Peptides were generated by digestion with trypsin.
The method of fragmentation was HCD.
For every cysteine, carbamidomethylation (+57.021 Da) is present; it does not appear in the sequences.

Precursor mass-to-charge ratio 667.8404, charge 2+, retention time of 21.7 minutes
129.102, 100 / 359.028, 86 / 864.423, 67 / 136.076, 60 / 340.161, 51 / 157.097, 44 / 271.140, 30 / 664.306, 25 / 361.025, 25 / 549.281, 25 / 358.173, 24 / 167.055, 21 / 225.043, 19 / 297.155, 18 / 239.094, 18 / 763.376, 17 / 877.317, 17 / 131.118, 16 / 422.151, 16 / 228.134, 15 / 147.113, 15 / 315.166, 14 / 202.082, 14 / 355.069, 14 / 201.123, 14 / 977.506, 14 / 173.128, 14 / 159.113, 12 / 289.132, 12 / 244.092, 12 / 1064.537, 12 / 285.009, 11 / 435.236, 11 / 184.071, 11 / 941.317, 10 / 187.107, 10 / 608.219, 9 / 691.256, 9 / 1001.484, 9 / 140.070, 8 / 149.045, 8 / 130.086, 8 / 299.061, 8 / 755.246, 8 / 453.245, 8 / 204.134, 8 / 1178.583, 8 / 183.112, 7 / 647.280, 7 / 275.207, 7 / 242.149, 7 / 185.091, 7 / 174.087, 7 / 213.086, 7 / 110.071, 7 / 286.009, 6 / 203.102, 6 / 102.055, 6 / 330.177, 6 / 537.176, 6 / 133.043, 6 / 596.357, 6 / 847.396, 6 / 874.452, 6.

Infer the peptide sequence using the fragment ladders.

Converting the precursor at m/z 667.8404 (2+) to neutral mass gives 1333.666 Da.

y ladder from the C-terminus, baseline water + proton = 19.018:
y1 147.113: +128.095 = K
y2 275.207: +128.094 = K
y3 435.236: +160.029 = C(+57.02)
y4 549.281: +114.045 = N
y5 664.306: +115.025 = D
y6 763.376: +99.070 = V
y7 864.423: +101.047 = T
y8 977.506: +113.083 = L/I
y9 1064.537: +87.031 = S
y10 1178.583: +114.046 = N
Spacing between the final y ion and MH+: 156.09 = a gap that fits R, or G + V (order open)

With a proton (1.007) as the starting point, the b ladder from the N-terminus reads:
b(n) 157.097: +156.090 = a gap that fits R, or G + V (order open)
b(n) 271.140: +114.043 = N
b(n) 358.173: +87.033 = S

Reading, N- to C-terminus: <156.090>NSLTVDNCKK (unresolved stretches are given as masses). Mass does not tell L from I, so L stands for either.

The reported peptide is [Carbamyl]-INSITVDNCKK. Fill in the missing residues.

- [Carbamyl]-I: calculated 156.090, observed 156.090
The peptide's calculated mass is 1333.666 Da.

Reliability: firm
Peak labels:
a(1): 129.102
y(7): 864.423
b(3)-H2O: 340.161
b(1): 157.097
b(2): 271.140
y(5): 664.306
y(4): 549.281
b(3): 358.173
int NSI-H2O: 297.155
y(6): 763.376
y(1): 147.113
int NSI: 315.166
int NS: 202.082
int SI: 201.123
y(8): 977.506
int SI-CO: 173.128
int CK: 289.132
y(9): 1064.537
y(3): 435.236
int NS-H2O: 184.071
y(1)-NH3: 130.086
b(4)-H2O: 453.245
y(10): 1178.583
int SI-H2O: 183.112
y(5)-NH3: 647.280
y(2): 275.207
int NS-CO: 174.087
a(3): 330.177
immonium C(cam): 133.043
y(7)-NH3: 847.396